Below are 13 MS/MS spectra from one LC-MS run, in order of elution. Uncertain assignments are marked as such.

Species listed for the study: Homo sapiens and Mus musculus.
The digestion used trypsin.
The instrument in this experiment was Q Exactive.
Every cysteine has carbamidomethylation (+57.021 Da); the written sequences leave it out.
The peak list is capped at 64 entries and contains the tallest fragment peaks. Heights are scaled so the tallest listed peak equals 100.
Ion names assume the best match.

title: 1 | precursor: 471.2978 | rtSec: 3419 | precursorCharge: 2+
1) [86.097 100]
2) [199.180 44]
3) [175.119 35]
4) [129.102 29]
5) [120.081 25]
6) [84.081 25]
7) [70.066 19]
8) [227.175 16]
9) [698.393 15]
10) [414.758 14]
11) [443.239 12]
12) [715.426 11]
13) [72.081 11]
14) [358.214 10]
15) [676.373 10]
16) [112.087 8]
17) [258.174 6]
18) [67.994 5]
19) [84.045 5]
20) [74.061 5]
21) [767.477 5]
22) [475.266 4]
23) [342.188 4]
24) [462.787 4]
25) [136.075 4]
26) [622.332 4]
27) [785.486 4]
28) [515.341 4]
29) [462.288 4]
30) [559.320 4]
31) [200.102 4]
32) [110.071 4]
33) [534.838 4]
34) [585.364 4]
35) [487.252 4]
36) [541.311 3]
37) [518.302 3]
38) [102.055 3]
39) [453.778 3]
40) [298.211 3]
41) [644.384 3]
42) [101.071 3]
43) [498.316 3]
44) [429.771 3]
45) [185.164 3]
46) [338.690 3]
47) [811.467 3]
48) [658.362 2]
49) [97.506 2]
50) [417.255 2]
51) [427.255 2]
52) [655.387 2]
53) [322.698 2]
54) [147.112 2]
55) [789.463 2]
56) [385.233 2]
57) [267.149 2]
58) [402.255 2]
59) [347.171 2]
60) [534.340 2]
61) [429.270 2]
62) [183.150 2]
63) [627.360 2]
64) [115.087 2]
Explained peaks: y1 +R at 175.119, y3 +AR at 402.255, y4 +L at 515.341, y4(2+) at 258.174, y5 +E at 644.384, y5(2+) at 322.698, y6 +A at 715.426, y6(2+) at 358.214, y7(2+) +I at 414.758, b2 +LI at 227.175, b3 +A at 298.211, b4 +E at 427.255, b7 +LAR at 767.477, y3-17 at 385.233, y4-17 at 498.316, y5-17 at 627.360, y6-17 at 698.393, y7-17 at 811.467, a2 at 199.180, precursor-18(2+) at 462.288, precursor-17(2+) at 462.787, Imm-E-18 at 84.045, Imm-L/I at 86.097, Imm-E at 102.055, Imm-R-17 at 112.087
Rank 1: LIAELARR
Confidence: good
Chemical formula: C41H76N14O11; Residues whose order the peaks leave open: A6-R7
Probably co-isolated: KAQFFLGTTNKR [z=3] - y3 at 417.255, b4 at 475.266, y4 at 518.302, b5 at 622.332, y6 at 676.373

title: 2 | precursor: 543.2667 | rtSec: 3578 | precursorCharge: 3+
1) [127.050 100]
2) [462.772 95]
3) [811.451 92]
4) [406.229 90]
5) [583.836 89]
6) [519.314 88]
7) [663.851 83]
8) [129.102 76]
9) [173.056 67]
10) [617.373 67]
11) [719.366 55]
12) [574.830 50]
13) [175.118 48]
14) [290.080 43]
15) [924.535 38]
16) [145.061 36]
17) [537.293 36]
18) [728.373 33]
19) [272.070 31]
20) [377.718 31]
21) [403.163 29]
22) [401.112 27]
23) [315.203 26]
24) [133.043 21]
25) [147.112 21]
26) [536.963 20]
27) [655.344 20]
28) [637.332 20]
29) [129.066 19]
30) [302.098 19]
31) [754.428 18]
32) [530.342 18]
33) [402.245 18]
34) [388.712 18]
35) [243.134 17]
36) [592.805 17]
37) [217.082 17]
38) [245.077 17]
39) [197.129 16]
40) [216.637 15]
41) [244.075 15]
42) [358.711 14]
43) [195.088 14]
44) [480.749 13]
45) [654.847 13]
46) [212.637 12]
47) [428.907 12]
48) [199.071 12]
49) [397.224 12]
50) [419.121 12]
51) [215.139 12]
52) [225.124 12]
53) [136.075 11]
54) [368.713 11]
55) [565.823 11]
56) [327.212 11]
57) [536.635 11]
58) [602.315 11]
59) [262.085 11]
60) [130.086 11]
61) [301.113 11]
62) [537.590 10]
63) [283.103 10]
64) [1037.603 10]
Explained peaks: y1 +R at 175.118, y3 +NI at 402.245, y4 +K at 530.342, y5 +S at 617.373, y6 +H at 754.428, y6(2+) at 377.718, y7 +G at 811.451, y7(2+) at 406.229, y8 +L at 924.535, y8(2+) at 462.772, y9(2+) +L at 519.314, y10(2+) +E at 583.836, y11(2+) +C at 663.851, y12(2+) +E at 728.373, b2 +GD at 173.056, b3 +E at 302.098, y6-18(2+) at 368.713, y7-18(2+) at 397.224, y10-18(2+) at 574.830, y11-18(2+) at 654.847, y12-18(2+) at 719.366, a2 at 145.061, precursor-17(3+) at 537.590, int. GH at 195.088, int. EL-28 at 215.139, int. DE-28 at 217.082, int. EL-18 at 225.124, int. EL at 243.134, int. DE at 245.077, int. EC-28 at 262.085, int. EC-18 at 272.070, int. EC at 290.080, int. ECE-18 at 401.112, int. CEL at 403.163, int. ECE at 419.121, Imm-C(cam) at 133.043, y11-18(2+) iso1 at 655.344
Rank 1: GDECELLGHSKNIR
Confidence: firm
Chemical formula: C66H110N22O24S; Protein match: Elongation factor Tu, mitochondrial (TUFM, P49411); Residues whose order the peaks leave open: G1-D2, N12-I13

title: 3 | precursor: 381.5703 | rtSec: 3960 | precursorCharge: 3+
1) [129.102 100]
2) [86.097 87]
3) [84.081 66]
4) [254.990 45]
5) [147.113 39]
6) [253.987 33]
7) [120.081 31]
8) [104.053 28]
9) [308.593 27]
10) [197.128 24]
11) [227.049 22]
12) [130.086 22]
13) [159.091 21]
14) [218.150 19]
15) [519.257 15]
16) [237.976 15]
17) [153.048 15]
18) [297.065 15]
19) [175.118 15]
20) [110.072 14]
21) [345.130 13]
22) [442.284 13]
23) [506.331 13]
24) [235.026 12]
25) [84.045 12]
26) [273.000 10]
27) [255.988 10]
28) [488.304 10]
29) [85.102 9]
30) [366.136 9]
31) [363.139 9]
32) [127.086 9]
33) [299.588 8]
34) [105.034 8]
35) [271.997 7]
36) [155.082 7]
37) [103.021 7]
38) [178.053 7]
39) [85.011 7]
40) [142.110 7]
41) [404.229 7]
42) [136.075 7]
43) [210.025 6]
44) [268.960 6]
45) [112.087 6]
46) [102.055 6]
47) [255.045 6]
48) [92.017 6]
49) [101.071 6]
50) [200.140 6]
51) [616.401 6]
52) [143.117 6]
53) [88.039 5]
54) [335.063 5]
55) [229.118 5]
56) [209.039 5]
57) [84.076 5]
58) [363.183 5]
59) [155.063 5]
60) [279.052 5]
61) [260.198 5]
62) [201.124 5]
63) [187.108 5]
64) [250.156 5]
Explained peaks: y1 +K at 147.113, y2 +I at 260.198, y4 +DL at 488.304, y5 +K at 616.401, y8(2+) +GPI at 442.284, y9(2+) +K at 506.331, y1-18 at 129.102, y1-17 at 130.086, Imm-K-17 at 84.081, Imm-L/I at 86.097, Imm-D at 88.039, Imm-M at 104.053
Rank 1: MKGPIKDLIK
Confidence: firm
Chemical formula: C52H95N13O13S; Protein match: Mitochondrial nucleoid-associated protein 1 (MTNAP1, Q9BSJ5); Residues whose order the peaks leave open: G3-I5, D7-L8

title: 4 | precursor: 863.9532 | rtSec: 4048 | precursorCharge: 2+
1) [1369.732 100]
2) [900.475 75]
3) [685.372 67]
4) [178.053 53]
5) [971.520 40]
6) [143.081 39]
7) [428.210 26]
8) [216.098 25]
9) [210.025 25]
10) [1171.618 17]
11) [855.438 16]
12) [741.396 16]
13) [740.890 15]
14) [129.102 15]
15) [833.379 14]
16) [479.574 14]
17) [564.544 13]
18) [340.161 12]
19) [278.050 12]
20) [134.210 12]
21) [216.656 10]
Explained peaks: y7 at 900.475, y8 +A at 971.520, y10 +SL at 1171.618, y12 +PT at 1369.732, y12(2+) at 685.372, b2 +AA at 143.081, y13-17(2+) at 740.890, b4-18 at 340.161, precursor-17(2+) at 855.438, int. SQ at 216.098, y13-17(2+) iso1 at 741.396
Rank 1: AASQPTSLAPEKLREE
Confidence: good
Chemical formula: C73H123N21O27; Protein match: Membrane-bound acylglycerophosphatidylinositol O-acyltransferase MBOAT7 (MBOAT7, Q96N66); Residues whose order the peaks leave open: S3-Q4, P5-T6, S7-L8, P10-E16

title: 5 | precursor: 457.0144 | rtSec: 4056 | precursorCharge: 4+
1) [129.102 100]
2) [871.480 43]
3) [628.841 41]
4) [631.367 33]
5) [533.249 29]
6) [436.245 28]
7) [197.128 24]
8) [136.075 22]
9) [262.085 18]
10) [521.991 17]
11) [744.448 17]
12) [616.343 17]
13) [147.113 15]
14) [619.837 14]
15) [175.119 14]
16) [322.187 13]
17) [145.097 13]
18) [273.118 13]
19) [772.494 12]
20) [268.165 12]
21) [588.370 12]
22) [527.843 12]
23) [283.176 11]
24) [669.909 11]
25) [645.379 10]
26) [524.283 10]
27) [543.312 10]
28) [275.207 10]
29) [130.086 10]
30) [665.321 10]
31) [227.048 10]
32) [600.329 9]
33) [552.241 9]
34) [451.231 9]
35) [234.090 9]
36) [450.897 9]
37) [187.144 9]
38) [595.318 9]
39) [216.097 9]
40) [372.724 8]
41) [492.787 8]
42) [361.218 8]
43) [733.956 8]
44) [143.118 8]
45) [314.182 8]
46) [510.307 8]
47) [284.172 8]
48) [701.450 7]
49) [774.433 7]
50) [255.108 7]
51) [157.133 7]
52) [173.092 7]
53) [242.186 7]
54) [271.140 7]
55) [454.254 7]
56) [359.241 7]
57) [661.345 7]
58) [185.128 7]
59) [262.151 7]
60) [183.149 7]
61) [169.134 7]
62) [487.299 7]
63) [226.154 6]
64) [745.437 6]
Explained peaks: y1 +K at 147.113, y2 +K at 275.207, y5 +AEI at 588.370, y6 +I at 701.450, y7 +A at 772.494, y13(2+) at 669.909, y14(2+) +K at 733.956, y15(3+) +P at 521.991, b2 +TC at 262.085, y1-18 at 129.102, y1-17 at 130.086, a2 at 234.090
Rank 1: TCPKGLNPGKAIAEIKK
Confidence: firm
Chemical formula: C80H141N23O23S; Residues whose order the peaks leave open: T1-C2, G5-K10, A13-I15

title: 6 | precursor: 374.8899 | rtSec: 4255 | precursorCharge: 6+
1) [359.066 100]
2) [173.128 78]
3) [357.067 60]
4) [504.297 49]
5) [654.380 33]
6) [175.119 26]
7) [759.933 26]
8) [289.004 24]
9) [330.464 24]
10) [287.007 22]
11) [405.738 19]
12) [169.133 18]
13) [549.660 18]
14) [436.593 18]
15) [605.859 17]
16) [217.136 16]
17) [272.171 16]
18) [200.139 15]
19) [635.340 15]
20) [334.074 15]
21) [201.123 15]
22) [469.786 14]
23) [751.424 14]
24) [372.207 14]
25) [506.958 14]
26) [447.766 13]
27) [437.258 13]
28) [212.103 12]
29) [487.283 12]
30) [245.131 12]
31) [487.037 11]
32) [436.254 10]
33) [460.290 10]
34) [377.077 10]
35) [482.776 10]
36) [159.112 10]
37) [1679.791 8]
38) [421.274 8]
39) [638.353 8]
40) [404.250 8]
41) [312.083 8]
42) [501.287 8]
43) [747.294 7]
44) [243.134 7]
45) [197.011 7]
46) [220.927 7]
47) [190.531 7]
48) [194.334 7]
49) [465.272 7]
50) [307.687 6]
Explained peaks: y1 +R at 175.119, y2 +P at 272.171, y6(2+) at 405.738, y7(2+) +K at 469.786, y10(2+) +GSK at 605.859, y11(2+) +P at 654.380, y11(3+) at 436.593, y13(2+) +PN at 759.933, y13(3+) at 506.958, y14(3+) +K at 549.660, b13(3+) at 436.254, y13-17(2+) at 751.424, a2 at 159.112
Rank 1: VSLANLKPNPGSKKPERRPR
Confidence: good
Chemical formula: C97H170N34O27; Protein match: Large ribosomal subunit protein uL15m (MRPL15, Q9P015); Residues whose order the peaks leave open: V1-L6, P8-N9, G11-K13, P15-R18

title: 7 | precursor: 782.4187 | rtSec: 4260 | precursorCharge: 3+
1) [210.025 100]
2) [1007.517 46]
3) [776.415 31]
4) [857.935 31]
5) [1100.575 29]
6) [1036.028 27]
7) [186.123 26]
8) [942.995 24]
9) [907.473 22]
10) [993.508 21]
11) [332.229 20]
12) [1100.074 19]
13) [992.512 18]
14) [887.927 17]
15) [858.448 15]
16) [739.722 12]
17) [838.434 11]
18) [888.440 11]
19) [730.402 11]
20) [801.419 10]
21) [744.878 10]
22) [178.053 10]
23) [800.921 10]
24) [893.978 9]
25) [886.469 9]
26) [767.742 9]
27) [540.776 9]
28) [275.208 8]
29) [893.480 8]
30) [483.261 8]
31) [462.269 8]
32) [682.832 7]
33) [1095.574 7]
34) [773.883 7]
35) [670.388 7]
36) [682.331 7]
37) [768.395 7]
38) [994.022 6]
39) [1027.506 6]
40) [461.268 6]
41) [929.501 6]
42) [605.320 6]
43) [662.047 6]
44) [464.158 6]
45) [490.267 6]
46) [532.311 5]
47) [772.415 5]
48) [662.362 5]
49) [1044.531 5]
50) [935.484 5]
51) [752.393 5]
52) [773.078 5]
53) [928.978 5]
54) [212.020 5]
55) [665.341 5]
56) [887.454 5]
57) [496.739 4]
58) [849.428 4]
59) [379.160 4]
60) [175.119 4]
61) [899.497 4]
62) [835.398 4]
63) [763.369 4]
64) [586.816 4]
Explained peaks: y2 +KK at 275.208, y3 +G at 332.229, y4 +E at 461.268, y5 +A at 532.311, y14(2+) at 730.402, y16(2+) +SE at 838.434, b6 at 670.388, b8 +SE at 886.469, b10 +GT at 1044.531, b12(2+) +RE at 665.341, b15(2+) +SAI at 800.921, b16(2+) +N at 857.935, b17(2+) +V at 907.473, b18(2+) +A at 942.995, b19(2+) +E at 1007.517, b20(2+) +G at 1036.028, b21(2+) +K at 1100.074, b10-17 at 1027.506, b16-17(2+) at 849.428, precursor-18(3+) at 776.415, b15(2+) iso1 at 801.419, b21(2+) iso1 at 1100.575
Rank 1: RATVLESEGTRESAINVAEGKK
Confidence: firm
Chemical formula: C97H169N31O36; Residues whose order the peaks leave open: R1-E6, S7-E8, G9-T10, R11-E12, S13-I15

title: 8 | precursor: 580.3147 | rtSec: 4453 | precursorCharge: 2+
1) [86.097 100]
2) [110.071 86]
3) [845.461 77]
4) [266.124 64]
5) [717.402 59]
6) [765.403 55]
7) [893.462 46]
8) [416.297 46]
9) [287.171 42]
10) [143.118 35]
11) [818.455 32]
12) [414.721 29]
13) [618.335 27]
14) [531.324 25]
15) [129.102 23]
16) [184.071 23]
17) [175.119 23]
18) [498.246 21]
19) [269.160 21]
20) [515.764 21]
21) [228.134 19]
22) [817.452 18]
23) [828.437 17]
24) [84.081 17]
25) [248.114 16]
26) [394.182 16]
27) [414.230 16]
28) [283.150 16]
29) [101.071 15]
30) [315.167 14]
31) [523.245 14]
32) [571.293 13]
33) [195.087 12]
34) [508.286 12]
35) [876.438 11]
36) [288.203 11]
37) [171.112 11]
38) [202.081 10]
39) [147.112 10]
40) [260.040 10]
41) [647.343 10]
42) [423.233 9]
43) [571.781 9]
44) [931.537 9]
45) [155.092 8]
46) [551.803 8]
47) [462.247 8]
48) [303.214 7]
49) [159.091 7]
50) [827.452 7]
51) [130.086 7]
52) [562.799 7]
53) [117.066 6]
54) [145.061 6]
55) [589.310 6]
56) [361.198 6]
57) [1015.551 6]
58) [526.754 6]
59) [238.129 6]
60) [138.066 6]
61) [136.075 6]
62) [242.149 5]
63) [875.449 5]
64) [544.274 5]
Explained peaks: y1 +K at 147.112, y2 +R at 303.214, y3 +L at 416.297, y4 +D at 531.324, y5 +W at 717.402, y6 +Q at 845.461, y6(2+) at 423.233, y8(2+) +GI at 508.286, y9(2+) +S at 551.803, b2 +GS at 145.061, b3 +G at 202.081, b4 +I at 315.167, y1-18 at 129.102, y1-17 at 130.086, y6-18 at 827.452, y6-17 at 828.437, y6-18(2+) at 414.230, y6-17(2+) at 414.721, b3-18 at 184.071, a2 at 117.066, a4 at 287.171, Imm-K-17 at 84.081, Imm-L/I at 86.097, Imm-Q at 101.071, Imm-W at 159.091
Rank 1: GSGIQWDLRK
Confidence: firm
Chemical formula: C51H82N16O15; Residues whose order the peaks leave open: none
Probably co-isolated: AGHQFGVTWR [z=2] - y1 at 175.119, b3 at 266.124, y2 at 361.198, b4 at 394.182, y3 at 462.247, y5 at 618.335, y6 at 765.403, y7 at 893.462

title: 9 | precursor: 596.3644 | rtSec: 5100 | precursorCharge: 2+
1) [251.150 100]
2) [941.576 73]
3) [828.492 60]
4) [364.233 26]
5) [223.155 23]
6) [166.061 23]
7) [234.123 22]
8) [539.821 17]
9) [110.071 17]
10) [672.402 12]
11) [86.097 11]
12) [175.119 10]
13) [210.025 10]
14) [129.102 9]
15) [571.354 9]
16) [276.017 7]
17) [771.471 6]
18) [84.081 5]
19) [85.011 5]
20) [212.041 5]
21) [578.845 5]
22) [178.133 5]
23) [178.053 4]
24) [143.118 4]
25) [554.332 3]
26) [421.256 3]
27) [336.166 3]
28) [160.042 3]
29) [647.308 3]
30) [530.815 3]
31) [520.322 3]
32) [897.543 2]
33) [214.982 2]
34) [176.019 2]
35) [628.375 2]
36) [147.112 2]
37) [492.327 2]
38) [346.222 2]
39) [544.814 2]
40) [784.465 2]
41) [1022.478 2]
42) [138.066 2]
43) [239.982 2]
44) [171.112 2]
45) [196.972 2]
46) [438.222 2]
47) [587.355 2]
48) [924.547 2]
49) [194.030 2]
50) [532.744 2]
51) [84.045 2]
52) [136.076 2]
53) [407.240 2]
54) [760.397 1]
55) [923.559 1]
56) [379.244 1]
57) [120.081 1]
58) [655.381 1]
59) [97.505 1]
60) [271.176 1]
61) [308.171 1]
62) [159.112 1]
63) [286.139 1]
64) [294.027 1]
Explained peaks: y1 +R at 175.119, y7 at 828.492, y8 +L at 941.576, y9(2+) +H at 539.821, b2 +LH at 251.150, b3 +L at 364.233, y2-17 at 271.176, y8-18 at 923.559, y8-17 at 924.547, y9-18(2+) at 530.815, b3-18 at 346.222, a2 at 223.155, precursor-18(2+) at 587.355, Imm-Q-17 at 84.045, Imm-L/I at 86.097, Imm-H at 110.071
Rank 1: LHLTLPQTLR
Confidence: fair

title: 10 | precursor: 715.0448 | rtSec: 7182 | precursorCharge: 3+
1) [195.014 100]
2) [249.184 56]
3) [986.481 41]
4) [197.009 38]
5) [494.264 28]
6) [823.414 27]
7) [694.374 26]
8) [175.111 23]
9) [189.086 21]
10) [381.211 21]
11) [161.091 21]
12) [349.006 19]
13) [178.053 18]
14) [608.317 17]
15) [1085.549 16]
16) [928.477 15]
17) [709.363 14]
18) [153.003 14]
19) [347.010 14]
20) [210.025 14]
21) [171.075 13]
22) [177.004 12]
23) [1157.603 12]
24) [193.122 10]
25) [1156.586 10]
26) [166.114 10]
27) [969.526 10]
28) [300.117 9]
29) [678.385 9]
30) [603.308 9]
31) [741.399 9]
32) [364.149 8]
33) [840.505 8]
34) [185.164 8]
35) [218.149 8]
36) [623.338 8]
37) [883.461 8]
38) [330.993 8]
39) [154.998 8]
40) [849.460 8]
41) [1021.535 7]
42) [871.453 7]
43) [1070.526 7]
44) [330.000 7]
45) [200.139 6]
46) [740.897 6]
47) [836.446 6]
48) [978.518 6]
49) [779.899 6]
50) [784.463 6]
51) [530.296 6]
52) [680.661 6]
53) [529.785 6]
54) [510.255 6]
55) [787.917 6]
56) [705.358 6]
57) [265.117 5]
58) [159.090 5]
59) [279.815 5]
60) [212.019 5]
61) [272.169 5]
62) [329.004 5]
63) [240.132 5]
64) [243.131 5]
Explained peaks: y2 +AK at 218.149, y3 +Y at 381.211, y4 +E at 510.255, y5 +L at 623.338, y6 +A at 694.374, y7 +E at 823.414, y8 +Y at 986.481, y9 +V at 1085.549, y13(2+) at 784.463, y17(2+) at 1021.535, b2 +TS at 189.086, b9(2+) at 529.785, y2-18 at 200.139, b2-18 at 171.075, b3-18 at 300.117, a2 at 161.091, precursor-17(3+) at 709.363, int. YEA at 364.149
Rank 1: TSEEEKKLLVYEALEYAK
Confidence: firm
Chemical formula: C97H155N21O33; Protein match: Regulator of microtubule dynamics protein 1 (RMDN1, Q96DB5); Residues whose order the peaks leave open: K6-L9, A17-K18

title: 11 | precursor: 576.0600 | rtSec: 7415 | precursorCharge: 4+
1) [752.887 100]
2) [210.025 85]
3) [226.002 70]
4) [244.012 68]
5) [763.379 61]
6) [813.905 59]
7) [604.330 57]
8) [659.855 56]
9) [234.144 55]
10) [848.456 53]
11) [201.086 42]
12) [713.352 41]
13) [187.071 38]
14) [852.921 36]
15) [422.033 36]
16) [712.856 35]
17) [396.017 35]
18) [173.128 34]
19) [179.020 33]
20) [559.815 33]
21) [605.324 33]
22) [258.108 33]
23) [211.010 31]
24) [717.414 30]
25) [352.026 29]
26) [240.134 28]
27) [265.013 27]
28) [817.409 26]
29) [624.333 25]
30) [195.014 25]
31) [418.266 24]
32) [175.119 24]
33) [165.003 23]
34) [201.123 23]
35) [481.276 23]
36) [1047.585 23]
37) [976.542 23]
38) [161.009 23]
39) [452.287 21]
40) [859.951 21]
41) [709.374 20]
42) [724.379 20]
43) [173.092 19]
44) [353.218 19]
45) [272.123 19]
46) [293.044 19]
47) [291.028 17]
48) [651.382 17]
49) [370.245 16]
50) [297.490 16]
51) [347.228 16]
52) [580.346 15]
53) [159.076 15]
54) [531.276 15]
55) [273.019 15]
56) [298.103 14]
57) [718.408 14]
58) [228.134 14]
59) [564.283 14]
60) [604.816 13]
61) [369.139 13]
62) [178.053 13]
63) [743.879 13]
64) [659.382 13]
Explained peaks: y2 +SK at 234.144, y3 +L at 347.228, y4 +A at 418.266, y6 +GE at 604.330, y7 +L at 717.414, y8 +M at 848.456, y9 +K at 976.542, y10 +A at 1047.585, y11(2+) +A at 559.815, y12(2+) +E at 624.333, y13(2+) +A at 659.855, y14(2+) +E at 724.379, y15(2+) +G at 752.887, y16(2+) +E at 817.409, y17(2+) +A at 852.921, b3 +QKI at 370.245, y4-17(2+) at 201.123, y15-18(2+) at 743.879, b2-17 at 240.134, b3-17 at 353.218, b4-17 at 452.287, b5-17 at 580.346, b6-17 at 651.382, int. AEG at 258.108, int. AEA at 272.123
Rank 1: QKIVQAEGEAEAAKMLGEALSK
Confidence: firm
Chemical formula: C98H169N27O34S; Protein match: Prohibitin-2 (PHB2, Q99623); Residues whose order the peaks leave open: Q1-I3, V4-Q5, G17-E18, S21-K22

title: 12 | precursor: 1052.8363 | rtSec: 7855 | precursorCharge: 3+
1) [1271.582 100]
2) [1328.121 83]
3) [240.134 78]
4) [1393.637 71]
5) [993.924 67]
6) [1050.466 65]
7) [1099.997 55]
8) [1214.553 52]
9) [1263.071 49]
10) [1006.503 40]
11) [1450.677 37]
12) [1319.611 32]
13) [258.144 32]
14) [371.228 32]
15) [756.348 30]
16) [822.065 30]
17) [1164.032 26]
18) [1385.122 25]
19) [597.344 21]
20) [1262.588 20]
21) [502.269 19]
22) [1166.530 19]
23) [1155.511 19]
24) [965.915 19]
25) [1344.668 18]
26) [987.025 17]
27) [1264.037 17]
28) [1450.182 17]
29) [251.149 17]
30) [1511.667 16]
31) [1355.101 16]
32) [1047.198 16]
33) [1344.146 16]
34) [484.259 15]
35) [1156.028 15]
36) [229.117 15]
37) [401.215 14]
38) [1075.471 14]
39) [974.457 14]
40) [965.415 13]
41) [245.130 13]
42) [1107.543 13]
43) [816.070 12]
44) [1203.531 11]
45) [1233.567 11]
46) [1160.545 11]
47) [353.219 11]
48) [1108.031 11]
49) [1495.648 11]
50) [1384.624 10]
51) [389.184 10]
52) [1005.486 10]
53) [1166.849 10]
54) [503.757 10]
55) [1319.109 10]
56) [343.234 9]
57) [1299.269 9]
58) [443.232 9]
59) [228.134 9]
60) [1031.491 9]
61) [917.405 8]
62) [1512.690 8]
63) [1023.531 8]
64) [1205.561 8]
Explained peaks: y3 +PER at 401.215, y8 at 1006.503, y8(2+) at 503.757, y12(2+) at 756.348, y16(2+) at 965.415, y17(2+) +G at 993.924, y18(2+) +L at 1050.466, y19(2+) +V at 1099.997, y20(2+) +Q at 1164.032, y21(2+) +T at 1214.553, y22(2+) +N at 1271.582, y23(2+) +L at 1328.121, y24(2+) +M at 1393.637, y25(2+) +L at 1450.182, b3 +GTV at 258.144, b4 +L at 371.228, b5 +M at 502.269, y20-17(2+) at 1155.511, y22-17(2+) at 1263.071, y23-18(2+) at 1319.109, y23-17(2+) at 1319.611, y24-18(2+) at 1384.624, y24-17(2+) at 1385.122, b3-18 at 240.134, b4-18 at 353.219, b5-18 at 484.259, b6-18 at 597.344, a4 at 343.234, int. LN at 228.134, int. LM at 245.130, y16(2+) iso1 at 965.915, y25(2+) iso1 at 1450.677
Rank 1: GTVLMLNTQVLGSSEDNFEDSSQFRPER
Confidence: good
Chemical formula: C133H210N38O49S; Protein match: 1,25-dihydroxyvitamin D(3) 24-hydroxylase, mitochondrial (CYP24A1, Q07973); Residues whose order the peaks leave open: G1-V3, S13-D16, N17-D20, S21-R25, P26-R28

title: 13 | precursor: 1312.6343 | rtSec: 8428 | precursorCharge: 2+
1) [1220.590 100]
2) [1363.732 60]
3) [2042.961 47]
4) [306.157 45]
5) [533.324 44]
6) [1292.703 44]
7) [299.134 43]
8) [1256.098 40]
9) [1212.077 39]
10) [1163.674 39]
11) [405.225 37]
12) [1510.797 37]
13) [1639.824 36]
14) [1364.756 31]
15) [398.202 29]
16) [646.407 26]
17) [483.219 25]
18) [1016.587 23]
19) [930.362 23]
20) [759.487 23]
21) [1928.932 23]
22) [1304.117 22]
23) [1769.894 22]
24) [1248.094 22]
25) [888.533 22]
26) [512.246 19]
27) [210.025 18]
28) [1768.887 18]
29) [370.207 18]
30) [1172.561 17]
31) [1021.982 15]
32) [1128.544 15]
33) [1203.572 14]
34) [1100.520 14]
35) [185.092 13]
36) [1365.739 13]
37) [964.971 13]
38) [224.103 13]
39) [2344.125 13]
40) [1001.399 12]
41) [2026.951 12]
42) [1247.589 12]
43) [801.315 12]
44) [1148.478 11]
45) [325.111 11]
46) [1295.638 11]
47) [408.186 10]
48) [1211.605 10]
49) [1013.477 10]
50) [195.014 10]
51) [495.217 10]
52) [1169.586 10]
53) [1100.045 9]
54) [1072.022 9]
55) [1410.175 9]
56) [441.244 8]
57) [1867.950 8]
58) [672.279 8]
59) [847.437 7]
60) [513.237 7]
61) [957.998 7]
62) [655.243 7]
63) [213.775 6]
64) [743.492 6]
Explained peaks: y2 +MR at 306.157, y3 +V at 405.225, y4 +K at 533.324, y5 +L at 646.407, y6 +L at 759.487, y7 +E at 888.533, y8 +Q at 1016.587, y9 +F at 1163.674, y10 +E at 1292.703, y11 +A at 1363.732, y12 +F at 1510.797, y13 +E at 1639.824, y14 +E at 1768.887, y15 +C at 1928.932, y15(2+) at 964.971, y16 +N at 2042.961, y16(2+) at 1021.982, y18(2+) +GV at 1100.045, y19(2+) +G at 1128.544, y21(2+) +PS at 1220.590, y22(2+) +A at 1256.098, b2 +[Acetyl]-AA at 185.092, b6 at 483.219, y16-17(2+) at 1013.477, y21-17(2+) at 1212.077, y22-17(2+) at 1247.589, b5-18 at 408.186, precursor-17(2+) at 1304.117, int. PSGG at 299.134, int. PSGGV at 398.202, int. PSGGVN at 512.246, y22-17(2+) iso1 at 1248.094, y14 iso1 at 1769.894
Rank 1: [Acetyl]-AAPSGGVNCEEFAEFQELLKVMR
Confidence: firm
Chemical formula: C114H178N30O37S2; Protein match: Protein MIX23 (MIX23, Q4VC31); Residues whose order the peaks leave open: P3-S4, M22-R23